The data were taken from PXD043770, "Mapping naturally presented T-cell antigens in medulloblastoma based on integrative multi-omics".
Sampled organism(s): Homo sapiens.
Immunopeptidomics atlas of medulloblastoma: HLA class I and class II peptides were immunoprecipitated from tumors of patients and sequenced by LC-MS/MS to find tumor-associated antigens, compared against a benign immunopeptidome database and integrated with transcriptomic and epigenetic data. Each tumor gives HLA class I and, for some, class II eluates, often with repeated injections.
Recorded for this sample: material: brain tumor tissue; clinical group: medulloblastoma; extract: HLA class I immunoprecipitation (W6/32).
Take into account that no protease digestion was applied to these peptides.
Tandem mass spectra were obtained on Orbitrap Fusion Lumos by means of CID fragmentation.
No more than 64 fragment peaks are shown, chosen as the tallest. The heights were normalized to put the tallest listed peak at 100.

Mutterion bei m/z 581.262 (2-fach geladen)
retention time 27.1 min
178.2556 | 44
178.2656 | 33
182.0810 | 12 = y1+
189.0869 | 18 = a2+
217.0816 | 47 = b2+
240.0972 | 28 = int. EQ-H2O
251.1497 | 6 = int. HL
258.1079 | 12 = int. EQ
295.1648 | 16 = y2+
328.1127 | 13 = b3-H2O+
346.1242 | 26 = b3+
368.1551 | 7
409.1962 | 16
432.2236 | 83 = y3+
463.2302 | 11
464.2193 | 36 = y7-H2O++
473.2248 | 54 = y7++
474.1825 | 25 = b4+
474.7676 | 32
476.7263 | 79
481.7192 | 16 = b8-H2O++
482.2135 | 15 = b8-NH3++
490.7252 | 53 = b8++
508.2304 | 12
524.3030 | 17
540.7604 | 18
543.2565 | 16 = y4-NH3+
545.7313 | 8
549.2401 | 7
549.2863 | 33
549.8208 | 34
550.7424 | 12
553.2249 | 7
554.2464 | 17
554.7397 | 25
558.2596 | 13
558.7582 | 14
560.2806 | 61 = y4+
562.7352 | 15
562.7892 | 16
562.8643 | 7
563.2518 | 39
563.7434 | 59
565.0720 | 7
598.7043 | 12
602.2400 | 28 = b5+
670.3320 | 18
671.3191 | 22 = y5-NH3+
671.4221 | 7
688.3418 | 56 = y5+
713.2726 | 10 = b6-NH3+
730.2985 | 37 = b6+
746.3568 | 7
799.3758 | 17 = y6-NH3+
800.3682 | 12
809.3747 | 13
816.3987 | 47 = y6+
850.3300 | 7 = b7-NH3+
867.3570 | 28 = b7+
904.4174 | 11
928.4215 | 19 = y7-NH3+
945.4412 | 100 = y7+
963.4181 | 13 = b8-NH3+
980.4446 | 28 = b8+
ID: SEEQQQHLY
Conf.: 0.99
Modified residues: none; Elemental formula: C49H72N14O19; Theoretical neutral mass: 1160.5098 Da; Bonds covered: 7 of 8; Observed mass: 1160.509 Da